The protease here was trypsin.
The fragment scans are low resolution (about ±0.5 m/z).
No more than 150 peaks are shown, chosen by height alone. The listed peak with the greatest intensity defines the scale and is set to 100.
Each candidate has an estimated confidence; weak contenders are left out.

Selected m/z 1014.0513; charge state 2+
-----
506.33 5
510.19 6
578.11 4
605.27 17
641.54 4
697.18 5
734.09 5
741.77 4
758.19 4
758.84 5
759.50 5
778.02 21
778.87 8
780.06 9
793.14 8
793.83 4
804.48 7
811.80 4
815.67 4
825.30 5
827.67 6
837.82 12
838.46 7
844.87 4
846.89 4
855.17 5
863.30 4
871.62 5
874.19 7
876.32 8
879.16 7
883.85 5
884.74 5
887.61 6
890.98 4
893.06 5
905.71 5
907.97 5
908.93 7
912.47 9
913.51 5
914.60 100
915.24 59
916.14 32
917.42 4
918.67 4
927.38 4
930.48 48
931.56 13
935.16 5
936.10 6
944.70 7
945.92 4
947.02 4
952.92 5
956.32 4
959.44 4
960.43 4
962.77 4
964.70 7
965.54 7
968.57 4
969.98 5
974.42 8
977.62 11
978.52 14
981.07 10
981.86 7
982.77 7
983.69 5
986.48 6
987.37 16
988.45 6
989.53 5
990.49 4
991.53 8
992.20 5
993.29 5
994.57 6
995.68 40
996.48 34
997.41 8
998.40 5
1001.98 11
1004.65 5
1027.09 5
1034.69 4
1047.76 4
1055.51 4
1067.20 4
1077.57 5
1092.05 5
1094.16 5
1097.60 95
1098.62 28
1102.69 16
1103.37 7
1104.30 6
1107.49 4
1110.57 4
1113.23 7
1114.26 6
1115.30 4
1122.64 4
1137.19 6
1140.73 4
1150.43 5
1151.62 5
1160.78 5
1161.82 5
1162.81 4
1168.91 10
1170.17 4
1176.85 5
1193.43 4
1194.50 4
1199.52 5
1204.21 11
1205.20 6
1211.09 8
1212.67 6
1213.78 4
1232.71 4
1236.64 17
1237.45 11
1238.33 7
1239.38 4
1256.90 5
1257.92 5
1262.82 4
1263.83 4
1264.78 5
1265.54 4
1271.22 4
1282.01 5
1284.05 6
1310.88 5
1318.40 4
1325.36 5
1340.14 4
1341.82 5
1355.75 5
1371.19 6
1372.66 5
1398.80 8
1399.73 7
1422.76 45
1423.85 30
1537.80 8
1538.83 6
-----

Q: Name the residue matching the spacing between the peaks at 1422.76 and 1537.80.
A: The match is aspartate (D): gap 115.04, residue mass 115.03.

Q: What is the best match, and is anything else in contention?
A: VPGVHDPLDPELTILQQR - firm

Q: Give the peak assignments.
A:
1097.60 → y9
930.48 → b9
1422.76 → y12
1423.85 → y12 13C
1098.62 → y9 13C
605.27 → b6
931.56 → b9 13C
837.82 → y14²⁺
912.47 → b9-H2O
1537.80 → y13
1212.67 → y10
1538.83 → y13 13C
913.51 → b9-H2O 13C
871.62 → y7
1213.78 → y10 13C

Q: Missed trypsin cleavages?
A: None present.